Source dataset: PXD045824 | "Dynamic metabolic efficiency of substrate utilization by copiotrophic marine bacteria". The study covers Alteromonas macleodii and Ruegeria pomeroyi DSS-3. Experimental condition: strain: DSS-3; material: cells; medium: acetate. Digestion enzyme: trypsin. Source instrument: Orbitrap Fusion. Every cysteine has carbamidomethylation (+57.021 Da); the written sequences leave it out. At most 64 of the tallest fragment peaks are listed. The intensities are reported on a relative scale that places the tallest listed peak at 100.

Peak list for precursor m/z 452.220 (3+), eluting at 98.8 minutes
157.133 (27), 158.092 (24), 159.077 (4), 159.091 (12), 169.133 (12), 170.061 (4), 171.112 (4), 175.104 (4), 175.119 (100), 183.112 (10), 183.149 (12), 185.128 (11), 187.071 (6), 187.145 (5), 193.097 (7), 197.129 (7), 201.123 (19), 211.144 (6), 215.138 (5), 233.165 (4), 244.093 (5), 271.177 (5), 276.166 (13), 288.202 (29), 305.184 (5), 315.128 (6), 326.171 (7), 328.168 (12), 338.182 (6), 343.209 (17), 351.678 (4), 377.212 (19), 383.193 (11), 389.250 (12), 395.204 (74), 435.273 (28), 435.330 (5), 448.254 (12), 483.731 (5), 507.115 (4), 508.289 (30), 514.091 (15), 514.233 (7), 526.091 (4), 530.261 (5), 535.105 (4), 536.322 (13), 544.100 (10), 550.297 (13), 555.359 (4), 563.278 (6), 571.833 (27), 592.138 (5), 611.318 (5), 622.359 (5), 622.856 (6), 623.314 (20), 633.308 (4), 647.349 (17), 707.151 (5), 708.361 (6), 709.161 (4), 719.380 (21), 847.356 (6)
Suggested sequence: MPVEGFADLGYR
Conf.: secure, 99%
Calculated monoisotopic mass: 1353.6387 Da | Explained intensity: 37% | Cleavages seen: 7 of 11 | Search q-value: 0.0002 | Stretches of unproven order: M1-V3, E4-G5, F6-A7
Ion assignments: 175.119 = y1; 338.182 = y2; 395.204 = y3; 508.289 = y4; 623.314 = y5; 328.168 = b3; 514.233 = b5; 158.092 = y1-17; 326.171 = int(PVE); 383.193 = int(PVEG); 530.261 = int(PVEGF)